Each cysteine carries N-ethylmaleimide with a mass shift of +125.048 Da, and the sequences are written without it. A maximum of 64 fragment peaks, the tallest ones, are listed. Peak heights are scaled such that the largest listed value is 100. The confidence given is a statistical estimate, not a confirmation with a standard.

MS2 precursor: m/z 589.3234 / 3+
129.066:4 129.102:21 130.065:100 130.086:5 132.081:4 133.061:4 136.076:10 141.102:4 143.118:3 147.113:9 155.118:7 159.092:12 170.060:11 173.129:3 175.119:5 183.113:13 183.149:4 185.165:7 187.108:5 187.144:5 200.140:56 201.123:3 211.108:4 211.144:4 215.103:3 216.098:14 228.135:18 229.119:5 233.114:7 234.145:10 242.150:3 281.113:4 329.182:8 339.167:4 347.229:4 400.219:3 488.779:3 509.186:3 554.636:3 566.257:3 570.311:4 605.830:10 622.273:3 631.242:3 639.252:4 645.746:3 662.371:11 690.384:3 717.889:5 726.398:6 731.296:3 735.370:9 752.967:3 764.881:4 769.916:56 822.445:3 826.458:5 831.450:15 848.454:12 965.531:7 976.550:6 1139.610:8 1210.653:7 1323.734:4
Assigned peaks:
a2	200.140
y13^2+	769.916
y1-H2O	129.102
b2	228.135
int SQ	216.098
int LS-H2O	183.113
y7	848.454
y11^2+	662.371
y10^2+	605.830
y2	234.145
Imm-Y	136.076
y1	147.113
y6	735.370
int LSQ	329.182
y9	1139.610
y10	1210.653
y8	976.550
y12^2+	726.398
y14^2+	826.458
y12-NH3^2+	717.889
y1-NH3	130.086
y11	1323.734
y3	347.229
y9^2+	570.311
b2-NH3	211.108
int LS	201.123
y8^2+	488.779
int QL	242.150
int LS-CO	173.129
int SQLA	400.219
Assignment: NLSQLAYKIEMQLSK
Chance of being right: 99%
Chemical formula: C78H132N20O24S | Calculated mass: 1764.9444 Da | Mass error: +2.2 ppm | Matched intensity: 56% | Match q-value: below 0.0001 | Species: Drosophila melanogaster | Precursor neutral mass: 1764.948 Da

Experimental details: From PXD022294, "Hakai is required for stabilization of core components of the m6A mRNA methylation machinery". This sample is of Drosophila melanogaster origin. The sample: strain: S2R+; material: cells; genotype: control knockdown (lacZ dsRNA). Protease for the digest: trypsin. MS/MS on Q Exactive Plus, fragmentation by HCD.